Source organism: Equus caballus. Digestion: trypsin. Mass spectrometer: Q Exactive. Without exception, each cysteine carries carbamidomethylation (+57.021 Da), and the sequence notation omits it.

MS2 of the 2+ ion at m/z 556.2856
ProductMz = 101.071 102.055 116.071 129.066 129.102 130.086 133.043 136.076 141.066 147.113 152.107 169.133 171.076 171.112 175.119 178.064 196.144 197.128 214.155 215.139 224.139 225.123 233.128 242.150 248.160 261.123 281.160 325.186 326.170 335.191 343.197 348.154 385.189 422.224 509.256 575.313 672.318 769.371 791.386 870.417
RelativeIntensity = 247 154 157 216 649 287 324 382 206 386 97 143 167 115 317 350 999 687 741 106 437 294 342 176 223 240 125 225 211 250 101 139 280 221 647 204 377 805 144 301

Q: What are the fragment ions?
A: 147.113 is y1 +K; 248.160 is y2 +T; 335.191 is y3 +S; 422.224 is y4 +S; 509.256 is y5 +S; 672.318 is y6 +Y; 769.371 is y7 +P; 385.189 is y7++; 870.417 is y8 +T; 242.150 is b2 +QL; 343.197 is b3 +T; 129.102 is y1-H2O; 130.086 is y1-NH3; 224.139 is b2-H2O; 225.123 is b2-NH3; 325.186 is b3-H2O; 326.170 is b3-NH3; 101.071 is a1; 214.155 is a2; 197.128 is int(LT-H2O); 215.139 is int(LT); 233.128 is int(PY-CO); 261.123 is int(PY); 348.154 is int(PYS); 136.076 is imm Y

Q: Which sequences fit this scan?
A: QLTPYSSSTK
How sure: 0.99